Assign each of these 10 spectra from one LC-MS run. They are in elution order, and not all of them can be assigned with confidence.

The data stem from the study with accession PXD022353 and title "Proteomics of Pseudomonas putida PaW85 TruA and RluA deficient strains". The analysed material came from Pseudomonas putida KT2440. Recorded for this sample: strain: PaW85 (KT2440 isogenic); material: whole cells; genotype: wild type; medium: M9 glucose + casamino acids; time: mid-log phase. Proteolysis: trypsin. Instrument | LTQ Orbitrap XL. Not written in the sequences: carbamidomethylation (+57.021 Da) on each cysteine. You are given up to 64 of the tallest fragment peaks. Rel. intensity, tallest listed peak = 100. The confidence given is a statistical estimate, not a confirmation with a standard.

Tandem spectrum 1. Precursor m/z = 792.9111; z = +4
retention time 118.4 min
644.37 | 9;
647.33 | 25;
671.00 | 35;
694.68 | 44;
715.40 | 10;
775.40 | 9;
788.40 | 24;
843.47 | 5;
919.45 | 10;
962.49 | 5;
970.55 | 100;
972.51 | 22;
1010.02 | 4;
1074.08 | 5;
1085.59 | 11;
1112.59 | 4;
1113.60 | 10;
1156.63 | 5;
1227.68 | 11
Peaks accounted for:
644.37	y5
715.40	y6 +A
843.47	y7 +Q
972.51	y8 +E
1085.59	y9 +I
1156.63	y10 +A
1227.68	y11 +A
788.40	b14^2+
647.33	b17^3+ +VHQ
671.00	b18^3+ +A
694.68	b19^3+ +A
775.40	b21^3+ +IE
Potential peptides:
#1 LGIKPEAREEHADEVHQAAIEQALVEQR via the M+2 peak - highly likely, 90%

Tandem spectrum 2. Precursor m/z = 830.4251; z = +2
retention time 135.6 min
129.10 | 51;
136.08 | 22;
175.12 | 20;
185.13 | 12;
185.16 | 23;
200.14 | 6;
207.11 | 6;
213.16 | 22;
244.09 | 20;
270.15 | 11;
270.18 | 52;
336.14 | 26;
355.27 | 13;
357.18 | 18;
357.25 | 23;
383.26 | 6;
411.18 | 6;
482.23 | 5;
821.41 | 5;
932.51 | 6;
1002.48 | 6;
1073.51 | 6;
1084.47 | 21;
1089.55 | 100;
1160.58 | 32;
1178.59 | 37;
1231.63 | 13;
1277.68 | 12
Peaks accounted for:
175.12	y1 +R
1089.55	y9
1231.63	y11 +AA
244.09	b2 +QD
357.18	b3 +L
411.18	b4-NH3
482.23	b5-NH3
821.41	prec-NH3^2+
185.13	int LA
185.16	int VL-CO
213.16	int VL
136.08	Imm-Y
Potential peptides:
#1 QDLAAAPVLQGYPCR via the M+1 peak - highly likely, 90%

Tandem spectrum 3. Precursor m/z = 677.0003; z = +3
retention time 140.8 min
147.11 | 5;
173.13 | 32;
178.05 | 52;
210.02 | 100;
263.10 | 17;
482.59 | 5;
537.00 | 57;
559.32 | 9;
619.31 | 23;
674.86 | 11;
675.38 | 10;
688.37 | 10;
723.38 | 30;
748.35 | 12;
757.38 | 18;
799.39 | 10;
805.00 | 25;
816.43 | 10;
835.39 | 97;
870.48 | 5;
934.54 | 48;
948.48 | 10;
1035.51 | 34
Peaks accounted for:
619.31	y6
748.35	y7 +E
835.39	y8 +S
948.48	y9 +I
1035.51	y10 +S
263.10	b2 +FD
Potential peptides:
#1 FDSTVSNLQSISENSTAAR via the M+2 peak - highly likely, 85%

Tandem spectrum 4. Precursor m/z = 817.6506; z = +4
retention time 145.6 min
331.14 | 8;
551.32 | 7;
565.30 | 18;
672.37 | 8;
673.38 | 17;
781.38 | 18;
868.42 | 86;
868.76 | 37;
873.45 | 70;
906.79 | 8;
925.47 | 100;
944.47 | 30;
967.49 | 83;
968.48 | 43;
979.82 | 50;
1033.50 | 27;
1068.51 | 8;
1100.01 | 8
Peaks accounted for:
565.30	y5
781.38	y7 +TD
868.42	y8 +S
967.49	y9 +V
1100.01	b19^2+
Potential peptides:
#1 QTAMHSDLHKQIDYVSSQEVVSTDFVGSR via the M+3 peak - about even, 45%
#2 QAAM[Oxidation]HSELHKQIDYVSSQEVVSTDFVGSR via the M+3 peak - less likely, 15%
Different peptides fit this precursor.

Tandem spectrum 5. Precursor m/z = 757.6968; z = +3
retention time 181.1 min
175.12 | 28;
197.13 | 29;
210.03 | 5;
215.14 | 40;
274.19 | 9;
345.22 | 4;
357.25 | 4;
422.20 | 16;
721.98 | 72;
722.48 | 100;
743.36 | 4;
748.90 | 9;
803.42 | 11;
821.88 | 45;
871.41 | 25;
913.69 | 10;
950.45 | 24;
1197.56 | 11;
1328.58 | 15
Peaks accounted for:
175.12	y1 +R
274.19	y2 +V
1197.56	y10
1328.58	y11 +M
821.88	y15^2+
871.41	y16^2+ +V
950.45	y18^2+ +SA
215.14	a2
Potential peptides:
#1 EIQSAVSAGVMGMDKFSEEVR via the M+1 peak - highly likely, 90%

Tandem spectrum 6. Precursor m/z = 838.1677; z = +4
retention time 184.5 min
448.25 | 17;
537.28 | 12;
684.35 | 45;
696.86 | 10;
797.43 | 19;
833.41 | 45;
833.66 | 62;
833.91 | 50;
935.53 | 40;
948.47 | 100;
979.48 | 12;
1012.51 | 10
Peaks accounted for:
537.28	y4
684.35	y5 +F
797.43	y6 +L
948.47	y16^2+
1012.51	y17^2+ +K
833.41	prec-H2O^4+
833.66	prec-NH3^4+
833.91	prec-NH3^4+ M+1
Potential peptides:
#1 EGVKFHTTDYFKPSRPFNADDVLFTFNR via the M+1 peak - about even, 60%

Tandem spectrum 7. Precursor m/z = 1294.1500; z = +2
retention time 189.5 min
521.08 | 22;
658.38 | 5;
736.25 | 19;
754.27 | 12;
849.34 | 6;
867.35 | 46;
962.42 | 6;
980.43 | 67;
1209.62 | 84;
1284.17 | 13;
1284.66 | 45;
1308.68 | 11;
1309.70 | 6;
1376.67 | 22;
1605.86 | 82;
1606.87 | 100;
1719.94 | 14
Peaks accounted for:
658.38	y6
1209.62	y12
1308.68	y13 +V
1605.86	y16 +PTV
754.27	b7
867.35	b8 +I
980.43	b9 +L
1376.67	b13
736.25	b7-H2O
849.34	b8-H2O
962.42	b9-H2O
1606.87	y16 M+1
Potential peptides:
#1 EHAEDGDILPTVVPAGPDNPLGPFK via the M+2 peak - highly likely, 90%

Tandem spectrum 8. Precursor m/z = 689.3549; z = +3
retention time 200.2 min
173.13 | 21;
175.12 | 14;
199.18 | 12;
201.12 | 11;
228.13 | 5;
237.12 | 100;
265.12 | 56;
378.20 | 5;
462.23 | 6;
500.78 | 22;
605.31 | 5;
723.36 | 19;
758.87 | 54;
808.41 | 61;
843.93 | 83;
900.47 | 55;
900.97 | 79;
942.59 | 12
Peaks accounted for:
175.12	y1 +R
500.78	y8^2+
723.36	y12^2+
758.87	y13^2+ +A
808.41	y14^2+ +V
843.93	y15^2+ +A
900.47	y16^2+ +L
265.12	b2 +TY
378.20	b3 +L
237.12	a2
228.13	int QV
900.97	y16^2+ M+1
Potential peptides:
#1 TYLAVACAVDALEREQVR via the M+2 peak - highly likely, 90%

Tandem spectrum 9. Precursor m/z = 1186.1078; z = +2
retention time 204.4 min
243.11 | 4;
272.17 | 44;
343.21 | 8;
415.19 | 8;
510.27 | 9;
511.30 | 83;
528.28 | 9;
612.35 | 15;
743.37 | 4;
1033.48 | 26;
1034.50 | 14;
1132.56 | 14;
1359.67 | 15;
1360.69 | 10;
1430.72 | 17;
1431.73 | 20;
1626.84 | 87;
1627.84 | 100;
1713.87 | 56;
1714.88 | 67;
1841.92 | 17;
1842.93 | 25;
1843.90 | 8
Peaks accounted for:
272.17	y2 +PR
343.21	y3 +A
511.30	y5 +PA
612.35	y6 +T
1033.48	y9 +CNF
1132.56	y10 +V
1359.67	y12 +NL
1430.72	y13 +A
1626.84	y15 +PV
1713.87	y16 +S
1841.92	y17 +Q
415.19	b5
528.28	b6 +L
743.37	b8 +QS
510.27	b6-H2O
243.11	int GGQ
1431.73	y13 M+1
1627.84	y15 M+1
1714.88	y16 M+1
1842.93	y17 M+1
Potential peptides:
#1 TAGGQLQSPVANLVCNFTPAAPR via the M+2 peak - almost certain, 99%

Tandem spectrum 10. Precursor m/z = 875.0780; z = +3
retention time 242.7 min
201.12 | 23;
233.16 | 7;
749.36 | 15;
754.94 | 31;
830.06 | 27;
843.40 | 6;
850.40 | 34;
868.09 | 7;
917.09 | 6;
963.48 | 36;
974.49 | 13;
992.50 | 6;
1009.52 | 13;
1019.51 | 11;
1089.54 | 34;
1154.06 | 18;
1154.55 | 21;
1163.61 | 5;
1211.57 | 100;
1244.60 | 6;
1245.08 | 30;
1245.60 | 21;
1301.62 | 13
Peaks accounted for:
749.36	y6
850.40	y7 +T
963.48	y8 +I
1163.61	y10 +TV
1009.52	y18^2+
1089.54	y19^2+ +C
1154.06	y20^2+ +E
1211.57	y21^2+ +D
201.12	b2 +TV
Potential peptides:
#1 TVDECAEQARADLTVITNLMESR via the M+1 peak - highly likely, 90%